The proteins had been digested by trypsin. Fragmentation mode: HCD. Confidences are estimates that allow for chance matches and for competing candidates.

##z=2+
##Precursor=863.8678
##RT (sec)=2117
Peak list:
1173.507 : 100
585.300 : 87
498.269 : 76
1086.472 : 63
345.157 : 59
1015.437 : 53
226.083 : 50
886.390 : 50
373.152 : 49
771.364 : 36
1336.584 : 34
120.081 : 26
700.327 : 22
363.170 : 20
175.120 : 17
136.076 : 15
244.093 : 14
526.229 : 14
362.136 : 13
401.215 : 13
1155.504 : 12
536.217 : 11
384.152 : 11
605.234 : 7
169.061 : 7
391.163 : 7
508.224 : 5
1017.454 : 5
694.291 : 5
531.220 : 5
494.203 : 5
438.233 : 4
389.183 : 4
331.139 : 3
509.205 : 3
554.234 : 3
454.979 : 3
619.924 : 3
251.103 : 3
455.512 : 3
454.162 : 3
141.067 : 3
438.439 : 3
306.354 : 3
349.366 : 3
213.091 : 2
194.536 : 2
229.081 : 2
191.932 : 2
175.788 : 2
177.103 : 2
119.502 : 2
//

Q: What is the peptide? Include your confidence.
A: [Acetyl]-SGGFYSAEDADSPPER
Assignment confidence: 99%

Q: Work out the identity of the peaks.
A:
imm F 120.081
imm Y 136.076
b2-H2O 169.061
y1 175.120
b3-H2O 226.083
b3 244.093
int. YS 251.103
a4 363.170
b4-H2O 373.152
b4 391.163
y3 401.215
y4 498.269
y9²⁺ 508.224
a5 526.229
b5-H2O 536.217
b5 554.234
y5 585.300
b7-H2O 694.291
y6 700.327
y7 771.364
y8 886.390
y9 1015.437
y10 1086.472
y11-H2O 1155.504
y11 1173.507
y12 1336.584

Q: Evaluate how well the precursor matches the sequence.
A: The calculated m/z is 863.8632, so the error is +5.3 ppm.